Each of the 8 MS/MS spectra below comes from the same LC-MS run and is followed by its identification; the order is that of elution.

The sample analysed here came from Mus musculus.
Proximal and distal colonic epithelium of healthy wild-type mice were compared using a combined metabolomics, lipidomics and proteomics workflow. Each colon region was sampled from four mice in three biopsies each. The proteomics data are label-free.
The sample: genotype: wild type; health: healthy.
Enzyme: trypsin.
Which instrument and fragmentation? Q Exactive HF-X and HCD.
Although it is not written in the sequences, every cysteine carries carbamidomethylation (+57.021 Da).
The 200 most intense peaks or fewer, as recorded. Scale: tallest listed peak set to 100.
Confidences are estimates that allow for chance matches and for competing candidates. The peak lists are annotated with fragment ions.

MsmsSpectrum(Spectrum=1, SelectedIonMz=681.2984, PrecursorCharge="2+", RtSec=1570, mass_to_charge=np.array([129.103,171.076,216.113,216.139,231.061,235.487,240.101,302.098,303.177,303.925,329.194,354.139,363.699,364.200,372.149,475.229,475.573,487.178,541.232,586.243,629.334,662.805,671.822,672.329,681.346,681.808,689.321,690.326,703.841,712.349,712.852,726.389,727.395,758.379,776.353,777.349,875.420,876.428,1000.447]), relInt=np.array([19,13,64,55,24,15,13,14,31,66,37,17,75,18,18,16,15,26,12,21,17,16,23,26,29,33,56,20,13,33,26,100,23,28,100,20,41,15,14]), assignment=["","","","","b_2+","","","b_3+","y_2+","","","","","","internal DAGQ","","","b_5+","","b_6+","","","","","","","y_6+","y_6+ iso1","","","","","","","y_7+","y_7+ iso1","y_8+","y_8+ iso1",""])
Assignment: DDAGQVSPSSDQR
P(correct): 0.99
Lower-ranked matches: none
Precursor error: -2.4 ppm
Source protein: Synemin (Synm, Q70IV5)
Location: 1081-1093
Residues whose order the peaks leave open: G4-Q5, P8-D11, Q12-R13

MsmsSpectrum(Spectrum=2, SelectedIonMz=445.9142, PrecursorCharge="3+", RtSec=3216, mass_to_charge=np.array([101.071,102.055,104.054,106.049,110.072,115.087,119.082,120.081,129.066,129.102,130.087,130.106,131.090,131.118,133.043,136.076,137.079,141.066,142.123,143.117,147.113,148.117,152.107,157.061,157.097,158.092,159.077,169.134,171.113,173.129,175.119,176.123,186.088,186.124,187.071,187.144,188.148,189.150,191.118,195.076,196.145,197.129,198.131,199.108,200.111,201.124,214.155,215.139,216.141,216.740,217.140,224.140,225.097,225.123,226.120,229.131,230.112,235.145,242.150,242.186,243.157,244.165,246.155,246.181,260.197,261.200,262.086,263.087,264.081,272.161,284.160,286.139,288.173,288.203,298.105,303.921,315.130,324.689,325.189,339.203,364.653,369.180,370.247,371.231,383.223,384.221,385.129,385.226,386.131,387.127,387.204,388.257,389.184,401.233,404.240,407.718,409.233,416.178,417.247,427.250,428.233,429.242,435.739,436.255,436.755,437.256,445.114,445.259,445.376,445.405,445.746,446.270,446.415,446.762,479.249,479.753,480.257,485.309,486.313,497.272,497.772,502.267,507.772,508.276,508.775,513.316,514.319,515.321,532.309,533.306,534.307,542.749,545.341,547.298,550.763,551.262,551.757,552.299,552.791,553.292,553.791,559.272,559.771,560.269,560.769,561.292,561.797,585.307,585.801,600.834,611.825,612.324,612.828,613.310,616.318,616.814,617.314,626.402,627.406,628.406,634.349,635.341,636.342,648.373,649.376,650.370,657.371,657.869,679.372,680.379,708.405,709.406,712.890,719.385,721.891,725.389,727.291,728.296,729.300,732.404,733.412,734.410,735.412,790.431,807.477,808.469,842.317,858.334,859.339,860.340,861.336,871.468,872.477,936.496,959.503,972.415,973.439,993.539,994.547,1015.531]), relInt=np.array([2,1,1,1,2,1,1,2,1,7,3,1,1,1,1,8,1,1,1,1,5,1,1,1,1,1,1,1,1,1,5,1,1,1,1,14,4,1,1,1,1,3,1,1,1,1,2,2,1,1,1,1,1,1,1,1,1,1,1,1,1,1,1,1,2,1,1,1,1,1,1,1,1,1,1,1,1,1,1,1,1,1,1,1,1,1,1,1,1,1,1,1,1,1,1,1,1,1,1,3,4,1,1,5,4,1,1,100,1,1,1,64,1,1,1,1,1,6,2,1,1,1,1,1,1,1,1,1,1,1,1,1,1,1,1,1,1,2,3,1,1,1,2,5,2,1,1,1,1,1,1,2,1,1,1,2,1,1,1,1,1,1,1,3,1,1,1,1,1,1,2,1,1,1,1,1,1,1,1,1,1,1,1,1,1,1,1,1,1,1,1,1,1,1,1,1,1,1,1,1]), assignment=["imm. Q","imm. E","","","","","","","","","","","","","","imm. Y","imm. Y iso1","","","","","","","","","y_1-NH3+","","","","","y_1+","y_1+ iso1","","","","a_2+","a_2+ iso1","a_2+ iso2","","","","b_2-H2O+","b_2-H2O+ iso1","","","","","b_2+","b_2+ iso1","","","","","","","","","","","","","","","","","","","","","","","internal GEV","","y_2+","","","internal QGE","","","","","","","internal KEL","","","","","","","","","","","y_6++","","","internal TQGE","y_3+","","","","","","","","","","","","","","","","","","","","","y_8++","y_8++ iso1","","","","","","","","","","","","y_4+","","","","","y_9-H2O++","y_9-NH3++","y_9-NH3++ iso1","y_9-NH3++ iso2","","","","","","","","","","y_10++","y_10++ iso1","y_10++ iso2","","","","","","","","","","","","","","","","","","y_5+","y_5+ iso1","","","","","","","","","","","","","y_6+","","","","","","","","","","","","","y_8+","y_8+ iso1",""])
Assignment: LTQGEVYKELR
P(correct): 0.99
Lower-ranked matches: none
Precursor error: +1.0 ppm
Source protein: Fatty acid synthase (Fasn, P19096)
Location: 986-996
Residues whose order the peaks leave open: G4-E5

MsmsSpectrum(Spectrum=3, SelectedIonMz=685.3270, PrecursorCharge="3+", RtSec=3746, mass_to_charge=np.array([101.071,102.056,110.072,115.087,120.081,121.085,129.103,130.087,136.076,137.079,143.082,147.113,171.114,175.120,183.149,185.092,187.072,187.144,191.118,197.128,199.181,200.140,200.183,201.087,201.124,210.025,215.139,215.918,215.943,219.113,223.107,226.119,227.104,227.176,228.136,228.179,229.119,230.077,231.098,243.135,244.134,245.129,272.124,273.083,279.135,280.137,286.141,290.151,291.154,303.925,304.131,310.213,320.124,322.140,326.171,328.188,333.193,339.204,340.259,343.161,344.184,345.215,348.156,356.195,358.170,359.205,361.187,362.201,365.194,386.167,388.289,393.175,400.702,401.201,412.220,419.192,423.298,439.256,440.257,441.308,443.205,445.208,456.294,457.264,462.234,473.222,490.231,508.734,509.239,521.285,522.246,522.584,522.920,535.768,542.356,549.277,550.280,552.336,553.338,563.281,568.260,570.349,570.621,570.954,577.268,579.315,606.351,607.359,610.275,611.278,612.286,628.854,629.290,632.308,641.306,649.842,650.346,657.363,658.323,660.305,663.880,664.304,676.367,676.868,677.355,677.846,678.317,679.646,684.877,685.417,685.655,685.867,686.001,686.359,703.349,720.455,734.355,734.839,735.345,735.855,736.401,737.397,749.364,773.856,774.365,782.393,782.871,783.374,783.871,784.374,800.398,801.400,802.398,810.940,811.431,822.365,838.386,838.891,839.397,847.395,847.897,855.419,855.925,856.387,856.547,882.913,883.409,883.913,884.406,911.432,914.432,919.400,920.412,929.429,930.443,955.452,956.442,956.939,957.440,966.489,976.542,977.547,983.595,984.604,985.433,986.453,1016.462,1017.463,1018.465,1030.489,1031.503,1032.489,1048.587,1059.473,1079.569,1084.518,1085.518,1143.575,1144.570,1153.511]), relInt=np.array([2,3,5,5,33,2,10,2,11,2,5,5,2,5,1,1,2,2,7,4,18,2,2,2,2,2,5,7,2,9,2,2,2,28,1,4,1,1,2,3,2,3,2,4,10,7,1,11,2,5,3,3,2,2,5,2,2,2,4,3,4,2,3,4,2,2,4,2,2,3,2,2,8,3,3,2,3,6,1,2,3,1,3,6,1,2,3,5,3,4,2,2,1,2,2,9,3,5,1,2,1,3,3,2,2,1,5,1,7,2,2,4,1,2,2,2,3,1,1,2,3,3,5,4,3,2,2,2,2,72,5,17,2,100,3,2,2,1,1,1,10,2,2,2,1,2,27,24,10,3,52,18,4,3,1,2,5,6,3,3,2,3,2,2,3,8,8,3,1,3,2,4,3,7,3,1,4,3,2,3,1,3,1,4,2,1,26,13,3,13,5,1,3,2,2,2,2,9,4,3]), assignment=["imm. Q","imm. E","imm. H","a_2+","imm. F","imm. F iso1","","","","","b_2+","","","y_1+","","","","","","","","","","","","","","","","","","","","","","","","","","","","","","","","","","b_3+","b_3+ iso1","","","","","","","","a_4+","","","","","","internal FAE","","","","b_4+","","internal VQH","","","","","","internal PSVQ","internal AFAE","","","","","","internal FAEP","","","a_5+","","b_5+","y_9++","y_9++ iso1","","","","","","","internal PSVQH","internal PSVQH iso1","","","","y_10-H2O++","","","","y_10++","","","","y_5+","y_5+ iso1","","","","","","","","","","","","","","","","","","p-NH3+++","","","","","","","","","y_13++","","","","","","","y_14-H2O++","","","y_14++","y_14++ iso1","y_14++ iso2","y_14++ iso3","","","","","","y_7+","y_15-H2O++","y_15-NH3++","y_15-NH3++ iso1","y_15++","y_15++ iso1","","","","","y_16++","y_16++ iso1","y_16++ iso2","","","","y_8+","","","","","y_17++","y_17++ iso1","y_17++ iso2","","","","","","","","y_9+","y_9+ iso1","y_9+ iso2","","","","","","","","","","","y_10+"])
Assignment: AAFAEPSVQHPPPDGCAFR
P(correct): 0.99
Lower-ranked matches: none
Precursor error: +5.6 ppm
Source protein: Homeobox protein Hox-B13 (Hoxb13, P70321)
Location: 198-216
Residues whose order the peaks leave open: S7-Q9, P13-D14, G15-F18

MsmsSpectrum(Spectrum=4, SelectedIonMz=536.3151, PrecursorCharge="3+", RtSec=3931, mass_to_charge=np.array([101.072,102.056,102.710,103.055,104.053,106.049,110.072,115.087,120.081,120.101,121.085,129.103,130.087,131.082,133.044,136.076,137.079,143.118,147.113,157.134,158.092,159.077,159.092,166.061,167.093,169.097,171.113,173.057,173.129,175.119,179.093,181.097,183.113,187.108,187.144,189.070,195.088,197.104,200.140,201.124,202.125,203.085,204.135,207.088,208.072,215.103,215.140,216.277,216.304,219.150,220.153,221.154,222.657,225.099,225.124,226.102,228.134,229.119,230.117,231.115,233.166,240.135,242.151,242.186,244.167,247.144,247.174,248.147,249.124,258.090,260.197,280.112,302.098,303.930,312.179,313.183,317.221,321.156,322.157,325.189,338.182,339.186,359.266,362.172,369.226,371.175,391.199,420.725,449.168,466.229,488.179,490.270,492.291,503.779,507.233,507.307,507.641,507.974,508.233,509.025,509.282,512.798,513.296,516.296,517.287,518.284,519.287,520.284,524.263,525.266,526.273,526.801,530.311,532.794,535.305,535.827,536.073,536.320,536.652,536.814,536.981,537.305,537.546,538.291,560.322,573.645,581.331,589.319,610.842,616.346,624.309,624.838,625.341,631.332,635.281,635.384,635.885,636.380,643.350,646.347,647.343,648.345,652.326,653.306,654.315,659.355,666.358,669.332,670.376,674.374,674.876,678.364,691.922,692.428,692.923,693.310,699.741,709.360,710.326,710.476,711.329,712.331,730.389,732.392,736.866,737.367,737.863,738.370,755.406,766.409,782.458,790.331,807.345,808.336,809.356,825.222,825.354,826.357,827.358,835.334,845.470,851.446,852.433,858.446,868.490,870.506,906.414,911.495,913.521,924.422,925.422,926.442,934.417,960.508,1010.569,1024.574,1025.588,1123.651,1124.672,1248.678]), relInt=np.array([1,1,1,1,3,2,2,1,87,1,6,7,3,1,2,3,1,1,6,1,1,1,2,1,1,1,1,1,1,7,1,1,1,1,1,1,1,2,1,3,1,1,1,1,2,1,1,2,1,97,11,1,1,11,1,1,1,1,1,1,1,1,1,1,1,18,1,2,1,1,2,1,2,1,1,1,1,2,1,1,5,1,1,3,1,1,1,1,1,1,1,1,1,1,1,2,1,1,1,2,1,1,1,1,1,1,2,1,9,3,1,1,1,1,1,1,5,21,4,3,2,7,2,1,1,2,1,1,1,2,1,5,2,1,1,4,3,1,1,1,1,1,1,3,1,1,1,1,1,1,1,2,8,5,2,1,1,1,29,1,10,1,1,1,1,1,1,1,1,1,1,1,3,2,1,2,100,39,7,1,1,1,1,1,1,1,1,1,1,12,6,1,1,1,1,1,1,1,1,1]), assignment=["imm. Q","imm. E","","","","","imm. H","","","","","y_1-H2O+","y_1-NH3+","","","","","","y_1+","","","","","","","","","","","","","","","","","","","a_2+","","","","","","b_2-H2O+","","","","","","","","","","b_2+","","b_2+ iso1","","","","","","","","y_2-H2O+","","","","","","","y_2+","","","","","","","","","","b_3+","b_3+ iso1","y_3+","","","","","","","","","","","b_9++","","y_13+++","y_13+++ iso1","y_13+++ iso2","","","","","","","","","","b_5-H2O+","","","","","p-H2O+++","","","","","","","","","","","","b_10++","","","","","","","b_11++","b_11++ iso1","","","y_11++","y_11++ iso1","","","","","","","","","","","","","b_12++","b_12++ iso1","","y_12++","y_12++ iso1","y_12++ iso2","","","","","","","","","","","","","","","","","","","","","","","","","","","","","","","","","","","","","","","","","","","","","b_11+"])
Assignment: SHISIRPSQLEVLK
P(correct): 0.90
Lower-ranked matches: none
Precursor error: +2.0 ppm
Source protein: Phosphatidylglycerophosphatase and protein-tyrosine phosphatase 1 (Ptpmt1, Q66GT5)
Location: 167-180
Residues whose order the peaks leave open: S4-Q9
Probably mixed in: FVDGEWYR, 2+, precursor 536.25. Ions: y_1+ 175.119, b_2+ 247.144, b_3+ 362.172, y_3+ 524.263, y_4+ 653.306, y_5+ 710.326, y_6+ 825.354, y_7+ 924.422

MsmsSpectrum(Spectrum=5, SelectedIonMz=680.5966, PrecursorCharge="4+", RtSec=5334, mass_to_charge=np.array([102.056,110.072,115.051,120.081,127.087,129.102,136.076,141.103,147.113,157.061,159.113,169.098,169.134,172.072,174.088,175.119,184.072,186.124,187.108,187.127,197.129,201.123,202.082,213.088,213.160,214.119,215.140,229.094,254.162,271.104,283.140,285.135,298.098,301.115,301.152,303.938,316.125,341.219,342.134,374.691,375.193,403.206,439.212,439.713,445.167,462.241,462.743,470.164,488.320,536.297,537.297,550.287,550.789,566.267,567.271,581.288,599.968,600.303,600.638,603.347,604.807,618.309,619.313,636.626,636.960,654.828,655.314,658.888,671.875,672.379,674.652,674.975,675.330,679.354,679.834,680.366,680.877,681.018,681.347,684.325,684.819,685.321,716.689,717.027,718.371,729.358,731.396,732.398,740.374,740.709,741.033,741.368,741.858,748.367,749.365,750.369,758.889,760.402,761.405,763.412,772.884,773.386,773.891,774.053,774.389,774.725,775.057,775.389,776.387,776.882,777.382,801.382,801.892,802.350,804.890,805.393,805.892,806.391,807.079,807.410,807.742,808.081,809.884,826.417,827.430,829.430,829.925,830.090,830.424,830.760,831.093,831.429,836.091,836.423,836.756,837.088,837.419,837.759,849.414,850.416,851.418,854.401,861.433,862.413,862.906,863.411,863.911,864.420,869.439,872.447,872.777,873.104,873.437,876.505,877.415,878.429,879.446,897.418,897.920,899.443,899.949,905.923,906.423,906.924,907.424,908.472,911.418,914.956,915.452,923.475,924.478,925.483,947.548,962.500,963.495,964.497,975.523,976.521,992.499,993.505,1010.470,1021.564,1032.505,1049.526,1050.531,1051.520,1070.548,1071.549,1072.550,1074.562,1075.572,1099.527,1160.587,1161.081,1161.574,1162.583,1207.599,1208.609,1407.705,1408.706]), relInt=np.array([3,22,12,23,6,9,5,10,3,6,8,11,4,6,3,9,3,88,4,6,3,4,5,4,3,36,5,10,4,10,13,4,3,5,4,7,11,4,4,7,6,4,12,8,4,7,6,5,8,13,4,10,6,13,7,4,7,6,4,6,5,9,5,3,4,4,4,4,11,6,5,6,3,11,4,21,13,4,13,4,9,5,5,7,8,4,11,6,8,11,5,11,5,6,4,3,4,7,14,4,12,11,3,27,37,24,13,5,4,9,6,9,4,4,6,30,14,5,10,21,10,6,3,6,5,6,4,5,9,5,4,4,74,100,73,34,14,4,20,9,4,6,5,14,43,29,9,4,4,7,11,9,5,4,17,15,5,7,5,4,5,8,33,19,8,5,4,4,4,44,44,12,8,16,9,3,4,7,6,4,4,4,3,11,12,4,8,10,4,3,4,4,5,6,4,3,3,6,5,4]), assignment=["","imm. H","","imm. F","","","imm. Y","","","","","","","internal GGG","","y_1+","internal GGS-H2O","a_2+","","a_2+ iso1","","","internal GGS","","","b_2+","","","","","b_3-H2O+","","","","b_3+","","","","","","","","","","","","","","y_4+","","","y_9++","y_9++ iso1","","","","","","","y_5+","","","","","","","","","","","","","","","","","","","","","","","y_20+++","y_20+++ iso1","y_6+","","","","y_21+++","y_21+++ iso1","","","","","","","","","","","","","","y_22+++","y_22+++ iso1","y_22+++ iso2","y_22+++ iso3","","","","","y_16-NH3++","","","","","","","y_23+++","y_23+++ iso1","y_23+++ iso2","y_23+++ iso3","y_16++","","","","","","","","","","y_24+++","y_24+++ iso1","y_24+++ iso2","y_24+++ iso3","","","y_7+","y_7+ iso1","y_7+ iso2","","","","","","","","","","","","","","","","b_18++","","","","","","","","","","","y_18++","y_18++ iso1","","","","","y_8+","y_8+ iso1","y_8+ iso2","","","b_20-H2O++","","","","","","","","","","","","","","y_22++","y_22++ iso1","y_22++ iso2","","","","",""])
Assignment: NVSVTAYRPLGGSGGGFHLMDDTVIR
P(correct): 0.90
Lower-ranked matches: none
Precursor error: +0.9 ppm
Residues whose order the peaks leave open: N1-V2, Y7-R8, P9-L10, G11-F17, T23-I25

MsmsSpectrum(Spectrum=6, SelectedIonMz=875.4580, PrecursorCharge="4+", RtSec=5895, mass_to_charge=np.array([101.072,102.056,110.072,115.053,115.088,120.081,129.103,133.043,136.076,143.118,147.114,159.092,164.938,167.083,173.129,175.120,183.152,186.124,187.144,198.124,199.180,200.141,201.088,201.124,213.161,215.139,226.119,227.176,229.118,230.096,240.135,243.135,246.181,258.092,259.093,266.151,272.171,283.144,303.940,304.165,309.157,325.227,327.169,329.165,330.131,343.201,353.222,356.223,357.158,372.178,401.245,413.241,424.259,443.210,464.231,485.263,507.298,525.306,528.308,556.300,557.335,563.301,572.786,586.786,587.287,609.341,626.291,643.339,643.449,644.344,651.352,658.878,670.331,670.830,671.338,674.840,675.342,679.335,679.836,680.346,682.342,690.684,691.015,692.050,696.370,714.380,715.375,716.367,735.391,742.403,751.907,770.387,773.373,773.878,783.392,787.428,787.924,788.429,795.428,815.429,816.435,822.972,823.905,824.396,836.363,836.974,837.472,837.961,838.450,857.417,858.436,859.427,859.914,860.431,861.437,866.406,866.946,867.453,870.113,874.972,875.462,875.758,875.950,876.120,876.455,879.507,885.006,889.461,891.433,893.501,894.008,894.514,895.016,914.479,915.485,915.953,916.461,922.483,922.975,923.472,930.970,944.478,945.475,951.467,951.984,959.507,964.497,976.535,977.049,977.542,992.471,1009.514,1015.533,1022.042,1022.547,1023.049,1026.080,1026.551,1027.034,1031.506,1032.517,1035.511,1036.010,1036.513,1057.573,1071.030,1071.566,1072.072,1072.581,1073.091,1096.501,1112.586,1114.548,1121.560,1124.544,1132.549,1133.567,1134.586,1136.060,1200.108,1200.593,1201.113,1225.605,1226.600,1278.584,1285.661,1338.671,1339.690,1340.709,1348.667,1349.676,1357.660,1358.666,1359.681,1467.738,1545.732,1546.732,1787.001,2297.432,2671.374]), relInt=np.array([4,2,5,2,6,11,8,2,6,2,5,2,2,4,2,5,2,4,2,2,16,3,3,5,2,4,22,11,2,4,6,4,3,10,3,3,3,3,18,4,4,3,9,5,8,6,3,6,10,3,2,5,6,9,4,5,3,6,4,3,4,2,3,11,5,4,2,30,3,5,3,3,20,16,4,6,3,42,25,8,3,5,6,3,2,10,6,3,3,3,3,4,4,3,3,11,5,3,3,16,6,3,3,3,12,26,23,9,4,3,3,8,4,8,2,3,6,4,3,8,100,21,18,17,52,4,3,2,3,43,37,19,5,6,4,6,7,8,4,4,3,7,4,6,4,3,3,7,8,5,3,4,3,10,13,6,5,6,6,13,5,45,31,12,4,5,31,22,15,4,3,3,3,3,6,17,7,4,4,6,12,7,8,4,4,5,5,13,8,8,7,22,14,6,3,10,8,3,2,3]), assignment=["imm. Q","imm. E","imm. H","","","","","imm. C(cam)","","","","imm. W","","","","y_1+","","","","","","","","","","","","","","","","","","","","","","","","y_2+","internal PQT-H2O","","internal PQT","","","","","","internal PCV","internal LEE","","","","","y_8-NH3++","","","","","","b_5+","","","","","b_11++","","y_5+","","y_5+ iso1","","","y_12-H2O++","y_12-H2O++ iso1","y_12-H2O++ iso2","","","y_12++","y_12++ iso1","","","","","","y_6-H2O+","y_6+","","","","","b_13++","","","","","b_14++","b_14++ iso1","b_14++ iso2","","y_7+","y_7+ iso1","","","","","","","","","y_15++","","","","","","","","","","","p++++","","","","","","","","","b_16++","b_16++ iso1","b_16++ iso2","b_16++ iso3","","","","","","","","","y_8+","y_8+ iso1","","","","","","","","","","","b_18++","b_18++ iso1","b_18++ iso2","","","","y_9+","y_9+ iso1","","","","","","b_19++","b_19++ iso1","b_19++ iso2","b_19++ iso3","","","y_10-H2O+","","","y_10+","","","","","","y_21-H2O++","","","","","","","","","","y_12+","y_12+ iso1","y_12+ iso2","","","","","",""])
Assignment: KVTVEPSPELHVWAVLPCVPQTSETAPLEER
P(correct): 0.90
Lower-ranked matches: none
Precursor error: +4.7 ppm
Source protein: Iron-sulfur cluster assembly factor IBA57, mitochondrial (Iba57, Q8CAK1)
Location: 149-179
Residues whose order the peaks leave open: K1-E5, P6-H11, V12-W13, V15-L16, P17-C18, P20-Q21, P27-E29

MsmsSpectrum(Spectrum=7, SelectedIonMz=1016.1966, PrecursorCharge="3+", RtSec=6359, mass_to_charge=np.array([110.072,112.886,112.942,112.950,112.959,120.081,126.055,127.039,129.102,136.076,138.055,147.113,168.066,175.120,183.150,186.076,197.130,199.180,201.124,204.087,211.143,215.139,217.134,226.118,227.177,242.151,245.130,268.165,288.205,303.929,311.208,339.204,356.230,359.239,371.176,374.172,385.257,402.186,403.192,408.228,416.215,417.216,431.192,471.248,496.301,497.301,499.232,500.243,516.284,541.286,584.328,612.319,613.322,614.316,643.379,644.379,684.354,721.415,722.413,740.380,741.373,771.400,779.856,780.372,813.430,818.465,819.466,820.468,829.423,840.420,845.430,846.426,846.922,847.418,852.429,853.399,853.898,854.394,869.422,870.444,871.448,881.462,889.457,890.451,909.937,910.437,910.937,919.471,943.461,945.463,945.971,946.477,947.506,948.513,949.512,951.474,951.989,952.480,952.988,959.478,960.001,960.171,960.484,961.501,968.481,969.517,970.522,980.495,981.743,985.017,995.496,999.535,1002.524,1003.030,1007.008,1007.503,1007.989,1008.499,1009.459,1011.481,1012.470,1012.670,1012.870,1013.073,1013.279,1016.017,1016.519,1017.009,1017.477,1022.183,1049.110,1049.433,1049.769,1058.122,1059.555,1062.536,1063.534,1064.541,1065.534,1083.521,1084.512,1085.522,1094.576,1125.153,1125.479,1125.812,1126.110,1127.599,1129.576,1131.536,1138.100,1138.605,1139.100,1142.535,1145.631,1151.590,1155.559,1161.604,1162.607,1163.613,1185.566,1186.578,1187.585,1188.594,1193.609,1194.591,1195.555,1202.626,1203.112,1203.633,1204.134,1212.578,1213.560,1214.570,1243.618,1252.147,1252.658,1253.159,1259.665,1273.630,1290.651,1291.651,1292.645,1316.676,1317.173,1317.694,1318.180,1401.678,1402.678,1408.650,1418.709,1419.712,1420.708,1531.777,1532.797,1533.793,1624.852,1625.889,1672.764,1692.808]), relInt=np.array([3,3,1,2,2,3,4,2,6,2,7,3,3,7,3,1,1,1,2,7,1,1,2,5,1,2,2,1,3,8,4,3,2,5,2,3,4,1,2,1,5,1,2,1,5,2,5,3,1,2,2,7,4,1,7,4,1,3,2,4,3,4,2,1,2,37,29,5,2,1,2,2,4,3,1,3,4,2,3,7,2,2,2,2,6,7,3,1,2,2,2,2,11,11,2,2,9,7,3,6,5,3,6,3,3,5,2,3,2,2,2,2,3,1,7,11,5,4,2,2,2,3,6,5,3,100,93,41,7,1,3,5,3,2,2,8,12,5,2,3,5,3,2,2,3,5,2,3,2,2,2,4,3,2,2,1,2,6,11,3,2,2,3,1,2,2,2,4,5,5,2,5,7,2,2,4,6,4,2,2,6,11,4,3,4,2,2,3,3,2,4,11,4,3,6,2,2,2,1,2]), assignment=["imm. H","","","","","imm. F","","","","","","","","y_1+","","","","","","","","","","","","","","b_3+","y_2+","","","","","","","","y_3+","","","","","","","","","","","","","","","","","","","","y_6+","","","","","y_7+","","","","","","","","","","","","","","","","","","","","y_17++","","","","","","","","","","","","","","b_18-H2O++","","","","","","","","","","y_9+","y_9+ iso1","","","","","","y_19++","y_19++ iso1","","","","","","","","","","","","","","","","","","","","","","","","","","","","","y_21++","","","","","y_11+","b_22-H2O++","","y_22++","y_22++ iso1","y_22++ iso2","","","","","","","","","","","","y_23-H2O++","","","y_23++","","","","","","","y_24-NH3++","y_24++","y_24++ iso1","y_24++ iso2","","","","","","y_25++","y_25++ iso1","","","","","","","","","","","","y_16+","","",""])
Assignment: IGPFEVESALIEHPSIAESAVVSSPDPIR
P(correct): 0.90
Lower-ranked matches: none
Precursor error: +0.7 ppm
Source protein: Acyl-coenzyme A synthetase ACSM3, mitochondrial (Acsm3, Q3UNX5)
Location: 482-510
Residues whose order the peaks leave open: I1-P3, A9-L10, I11-E12, P14-E18, S19-A20, S24-D26

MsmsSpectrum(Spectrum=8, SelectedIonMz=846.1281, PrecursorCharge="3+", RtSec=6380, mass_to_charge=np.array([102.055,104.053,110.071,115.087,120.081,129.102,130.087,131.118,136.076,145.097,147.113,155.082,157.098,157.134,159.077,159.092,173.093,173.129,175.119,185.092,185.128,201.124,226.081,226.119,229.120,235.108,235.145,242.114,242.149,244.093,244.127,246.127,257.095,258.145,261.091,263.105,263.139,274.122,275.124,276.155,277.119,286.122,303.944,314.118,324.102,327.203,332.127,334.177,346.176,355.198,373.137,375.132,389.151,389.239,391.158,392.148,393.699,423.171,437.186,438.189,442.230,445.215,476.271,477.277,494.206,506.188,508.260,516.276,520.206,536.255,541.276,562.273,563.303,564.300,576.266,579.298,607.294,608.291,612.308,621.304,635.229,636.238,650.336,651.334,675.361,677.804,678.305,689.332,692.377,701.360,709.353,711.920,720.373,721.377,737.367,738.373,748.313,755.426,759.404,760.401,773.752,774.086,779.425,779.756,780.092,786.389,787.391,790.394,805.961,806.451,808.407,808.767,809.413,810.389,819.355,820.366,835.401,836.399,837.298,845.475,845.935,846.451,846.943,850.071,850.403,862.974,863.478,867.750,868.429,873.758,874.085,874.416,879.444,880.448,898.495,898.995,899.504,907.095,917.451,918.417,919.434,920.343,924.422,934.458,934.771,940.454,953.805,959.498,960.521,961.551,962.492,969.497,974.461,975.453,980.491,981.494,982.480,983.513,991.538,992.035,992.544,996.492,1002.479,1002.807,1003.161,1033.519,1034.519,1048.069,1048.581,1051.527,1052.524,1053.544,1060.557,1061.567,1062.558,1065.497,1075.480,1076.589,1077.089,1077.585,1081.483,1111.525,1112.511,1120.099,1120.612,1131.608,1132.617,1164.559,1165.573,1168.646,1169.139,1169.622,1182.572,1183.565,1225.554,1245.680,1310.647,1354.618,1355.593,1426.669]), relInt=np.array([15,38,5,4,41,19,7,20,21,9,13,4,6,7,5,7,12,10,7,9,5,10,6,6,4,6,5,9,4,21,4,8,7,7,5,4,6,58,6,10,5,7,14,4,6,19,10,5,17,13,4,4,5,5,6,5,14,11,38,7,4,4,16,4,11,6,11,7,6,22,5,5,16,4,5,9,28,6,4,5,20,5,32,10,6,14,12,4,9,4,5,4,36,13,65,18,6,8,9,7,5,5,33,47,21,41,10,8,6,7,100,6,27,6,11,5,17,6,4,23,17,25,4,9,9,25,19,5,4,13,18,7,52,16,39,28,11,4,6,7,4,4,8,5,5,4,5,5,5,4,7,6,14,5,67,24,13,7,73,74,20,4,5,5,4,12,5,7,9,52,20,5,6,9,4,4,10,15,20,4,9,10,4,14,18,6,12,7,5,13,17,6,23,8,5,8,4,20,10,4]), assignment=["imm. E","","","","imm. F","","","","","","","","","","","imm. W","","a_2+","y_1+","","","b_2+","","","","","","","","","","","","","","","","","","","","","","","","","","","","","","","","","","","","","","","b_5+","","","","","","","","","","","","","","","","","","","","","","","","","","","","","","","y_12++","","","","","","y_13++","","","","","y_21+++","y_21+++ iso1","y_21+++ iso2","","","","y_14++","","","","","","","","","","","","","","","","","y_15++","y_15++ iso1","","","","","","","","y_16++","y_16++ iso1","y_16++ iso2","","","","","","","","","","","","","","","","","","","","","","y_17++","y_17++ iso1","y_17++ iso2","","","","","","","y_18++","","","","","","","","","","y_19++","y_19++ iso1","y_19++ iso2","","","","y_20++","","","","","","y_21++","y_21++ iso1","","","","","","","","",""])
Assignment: LSPSGIWANTSPEAQLFPVLRPR
P(correct): 0.90
Lower-ranked matches: none
Precursor error: +1.1 ppm
Source protein: Tripartite motif-containing protein 26 (Trim26, Q99PN3)
Location: 471-493
Residues whose order the peaks leave open: L1-S2, P12-P22
Probably mixed in: EMALLATSLPDGIMVK, 2+, precursor 844.95. Ions: y_1+ 147.113, b_2+ 261.091, b_3+ 332.127, b_4+ 445.215, y_7+ 759.404, y_11+ 1131.608